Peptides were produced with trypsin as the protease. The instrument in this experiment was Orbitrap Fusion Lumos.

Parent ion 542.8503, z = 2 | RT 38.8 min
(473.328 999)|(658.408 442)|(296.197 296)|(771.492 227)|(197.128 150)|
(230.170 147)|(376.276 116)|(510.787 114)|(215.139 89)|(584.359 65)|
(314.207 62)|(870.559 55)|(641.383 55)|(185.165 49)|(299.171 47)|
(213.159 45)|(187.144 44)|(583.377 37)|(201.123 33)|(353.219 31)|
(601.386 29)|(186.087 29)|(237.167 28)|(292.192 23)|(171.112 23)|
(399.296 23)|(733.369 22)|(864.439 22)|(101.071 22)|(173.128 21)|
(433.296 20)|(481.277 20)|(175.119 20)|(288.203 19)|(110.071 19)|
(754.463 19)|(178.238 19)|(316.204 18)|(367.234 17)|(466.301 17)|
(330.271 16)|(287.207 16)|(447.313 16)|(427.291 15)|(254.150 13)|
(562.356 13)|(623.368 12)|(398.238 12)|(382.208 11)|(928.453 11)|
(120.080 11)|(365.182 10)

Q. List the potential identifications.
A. LTVLGQPK[+229.1629]
Confidence: 99%

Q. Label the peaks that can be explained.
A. 101.071 (imm. Q), 171.112 (int. LG), 173.128 (int. TV-28), 185.165 (int. VL-28), 186.087 (int. GQ), 187.144 (a(2)), 197.128 (b(2)-18), 201.123 (int. TV), 213.159 (int. VL), 215.139 (b(2)), 230.170 (cleaved tag), 296.197 (b(3)-18), 299.171 (int. LGQ), 314.207 (b(3)), 376.276 (y(1)), 398.238 (int. VLGQ), 399.296 (a(4)), 427.291 (b(4)), 466.301 (b(5)-18), 473.328 (y(2)), 583.377 (y(3)-18), 584.359 (y(3)-17), 601.386 (y(3)), 641.383 (y(4)-17), 658.408 (y(4)), 754.463 (y(5)-17), 771.492 (y(5)), 870.559 (y(6))

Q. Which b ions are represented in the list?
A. b2, b3 and b4.